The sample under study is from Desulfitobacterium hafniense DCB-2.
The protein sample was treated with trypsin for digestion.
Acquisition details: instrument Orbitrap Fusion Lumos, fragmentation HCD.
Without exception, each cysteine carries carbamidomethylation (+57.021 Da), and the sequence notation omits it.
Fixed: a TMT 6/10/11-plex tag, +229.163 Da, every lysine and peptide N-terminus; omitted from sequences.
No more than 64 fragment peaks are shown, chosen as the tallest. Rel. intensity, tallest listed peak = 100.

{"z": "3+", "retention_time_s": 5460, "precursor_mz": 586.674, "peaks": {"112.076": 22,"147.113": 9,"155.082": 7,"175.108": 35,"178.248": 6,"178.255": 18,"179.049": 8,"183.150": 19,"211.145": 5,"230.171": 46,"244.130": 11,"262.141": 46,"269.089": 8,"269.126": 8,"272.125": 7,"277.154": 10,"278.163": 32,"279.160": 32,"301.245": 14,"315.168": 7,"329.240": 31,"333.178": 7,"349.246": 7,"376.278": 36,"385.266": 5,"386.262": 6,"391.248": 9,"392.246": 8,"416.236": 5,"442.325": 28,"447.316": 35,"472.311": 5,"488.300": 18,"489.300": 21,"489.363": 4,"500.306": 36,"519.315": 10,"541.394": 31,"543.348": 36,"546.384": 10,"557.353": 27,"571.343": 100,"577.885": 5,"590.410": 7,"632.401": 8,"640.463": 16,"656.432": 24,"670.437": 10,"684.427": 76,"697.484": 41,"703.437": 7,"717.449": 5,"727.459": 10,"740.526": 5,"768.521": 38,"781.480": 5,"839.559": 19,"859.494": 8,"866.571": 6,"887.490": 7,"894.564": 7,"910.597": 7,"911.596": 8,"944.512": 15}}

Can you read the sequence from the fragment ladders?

The precursor ion at m/z 586.674 carries charge 3+, so its neutral mass is 1757.000 Da.

y series | from C-terminus | start H2O + H+ (19.018):
y1 376.278: +357.260 = K(+229.16)
y2 447.316: +71.038 = A
y3 546.384: +99.068 = V
y5 717.449: +171.065 = a mass that would fit G + N
Subtract the last y ion from the whole peptide (MH+): 1040.56 = a gap, not read here

b ladder, read from the N-terminal end, beginning with a proton (1.007):
b1 329.240: +328.233 = V with the terminal +229.16
b2 442.325: +113.085 = L/I
b3 557.353: +115.028 = D
b4 670.437: +113.084 = L/I
b5 727.459: +57.022 = G
b6 887.490: +160.031 = C(+57.02)
b7 944.512: +57.022 = G

The complement of y 717.449 lies 97.05 from b 944.512: P

Putting the steps together: VLDLGCGP{171.065}VAK. This is not a full sequence. Each L may be isoleucine.

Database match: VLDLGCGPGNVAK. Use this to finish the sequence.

- GN: calculated 171.064, observed 171.065
Whole peptide: calculated 1756.991 Da, measured 1757.000.

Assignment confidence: firm, 99%
Ion assignments:
376.28 y1
447.32 y2
546.38 y3
717.45 y5
329.24 b1
442.33 b2
557.35 b3
670.44 b4
727.46 b5
887.49 b6
944.51 b7
301.25 a1
859.49 a6
230.17 whole tag